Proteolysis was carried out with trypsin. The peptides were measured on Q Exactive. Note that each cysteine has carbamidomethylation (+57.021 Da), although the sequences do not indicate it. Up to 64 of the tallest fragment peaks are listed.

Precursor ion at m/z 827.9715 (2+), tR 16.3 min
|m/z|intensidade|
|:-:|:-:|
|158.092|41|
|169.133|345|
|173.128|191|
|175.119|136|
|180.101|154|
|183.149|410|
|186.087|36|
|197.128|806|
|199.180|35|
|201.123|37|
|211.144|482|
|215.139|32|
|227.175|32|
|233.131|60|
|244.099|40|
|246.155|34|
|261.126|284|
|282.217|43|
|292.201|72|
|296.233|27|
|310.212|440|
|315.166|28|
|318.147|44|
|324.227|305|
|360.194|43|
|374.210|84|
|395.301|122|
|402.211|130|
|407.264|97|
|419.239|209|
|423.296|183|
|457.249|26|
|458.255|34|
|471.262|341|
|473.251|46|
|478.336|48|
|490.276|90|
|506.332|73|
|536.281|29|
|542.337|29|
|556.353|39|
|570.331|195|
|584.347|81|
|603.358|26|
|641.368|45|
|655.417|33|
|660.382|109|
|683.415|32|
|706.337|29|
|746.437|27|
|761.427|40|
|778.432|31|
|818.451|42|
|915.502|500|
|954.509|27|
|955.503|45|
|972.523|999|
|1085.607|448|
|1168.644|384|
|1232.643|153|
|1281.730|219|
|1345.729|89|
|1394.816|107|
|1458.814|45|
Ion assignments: {"175.119": "y1 +R", "419.239": "y3 +PF", "490.276": "y4 +A", "603.358": "y5 +L", "660.382": "y6 +G", "761.427": "y7 +T", "818.451": "y8 +G", "915.502": "y9 +P", "458.255": "y9++", "972.523": "y10 +G", "1085.607": "y11 +I", "1232.643": "y12 +M(+15.99)", "1345.729": "y13 +I", "1458.814": "y14 +I", "778.432": "y15++ +P", "197.128": "b2 +VP", "310.212": "b3 +I", "423.296": "b4 +I", "570.331": "b5 +M(+15.99)", "683.415": "b6 +I", "158.092": "y1-NH3", "402.211": "y3-NH3", "473.251": "y4-NH3", "954.509": "y10-H2O", "955.503": "y10-NH3", "1168.644": "y12-CH4SO", "1281.730": "y13-CH4SO", "1394.816": "y14-CH4SO", "746.437": "y15-CH4SO++", "292.201": "b3-H2O", "506.332": "b5-CH4SO", "169.133": "a2", "282.217": "a3", "395.301": "a4", "542.337": "a5", "655.417": "a6", "183.149": "int PI-CO", "199.180": "int II-CO", "211.144": "int PI", "227.175": "int II", "233.131": "int IM(+15.99)-CO", "261.126": "int IM(+15.99)", "318.147": "int M(+15.99)IG", "324.227": "int PII", "374.210": "int IIM(+15.99)", "471.262": "int PIIM(+15.99)", "584.347": "int PIIM(+15.99)I", "641.368": "int PIIM(+15.99)IG"}
Match: VPIIM(+15.99)IGPGTGLAPFR
Certainty: 99%
Precursor mass error: +0.5 ppm | Order taken from the database: P14-F15